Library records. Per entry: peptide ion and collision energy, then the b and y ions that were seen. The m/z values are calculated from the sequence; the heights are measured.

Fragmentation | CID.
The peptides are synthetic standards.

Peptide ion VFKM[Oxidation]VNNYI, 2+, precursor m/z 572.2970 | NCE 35
247.144,11 = b_2
295.165,21 = y_2
311.175,1 = b_5^2
368.197,1 = b_6^2
375.239,6 = b_3
409.208,6 = y_3
425.218,9 = b_7^2
449.229,7 = y_7^2
506.750,100 = b_8^2
522.274,9 = b_4
522.763,9 = y_8^2
523.251,20 = y_4
621.343,27 = b_5
622.320,9 = y_5
735.386,15 = b_6
769.355,6 = y_6
849.429,23 = b_7
897.450,29 = y_7
1012.492,11 = b_8
1044.518,2 = y_8

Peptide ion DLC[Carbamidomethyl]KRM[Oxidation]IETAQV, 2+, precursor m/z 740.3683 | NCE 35
229.118,4 = b_2
246.145,8 = y_2
317.182,2 = y_3
389.149,3 = b_3
418.230,4 = y_4
467.236,3 = b_7^2
482.250,1 = y_8^2
517.244,3 = b_4
531.757,4 = b_8^2
546.298,14 = y_9^2
547.272,6 = y_5
582.281,6 = b_9^2
617.800,20 = b_10^2
626.313,22 = y_10^2
660.356,3 = y_6
673.345,29 = b_5
681.829,100 = b_11^2
682.855,46 = y_11^2
807.392,1 = y_7
820.380,2 = b_6
933.464,20 = b_7
963.493,7 = y_8
1062.507,17 = b_8
1091.588,2 = y_9
1163.555,5 = b_9
1234.592,23 = b_10
1251.618,1 = y_10
1362.650,1 = b_11
1364.703,1 = y_11

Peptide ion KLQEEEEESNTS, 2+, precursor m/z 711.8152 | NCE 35
207.098,1 = y_2
242.186,1 = b_2
321.140,1 = y_3
370.245,2 = b_3
408.173,3 = y_4
499.287,3 = b_4
508.233,1 = b_8^2
537.215,3 = y_5
551.749,1 = b_9^2
608.770,4 = b_10^2
628.330,5 = b_5
659.294,100 = b_11^2
666.258,5 = y_6
757.373,7 = b_6
795.300,3 = y_7
886.415,8 = b_7
924.343,2 = y_8
1015.458,18 = b_8
1053.385,2 = y_9
1102.490,8 = b_9
1181.444,1 = y_10
1216.533,11 = b_10
1294.528,1 = y_11
1317.580,1 = b_11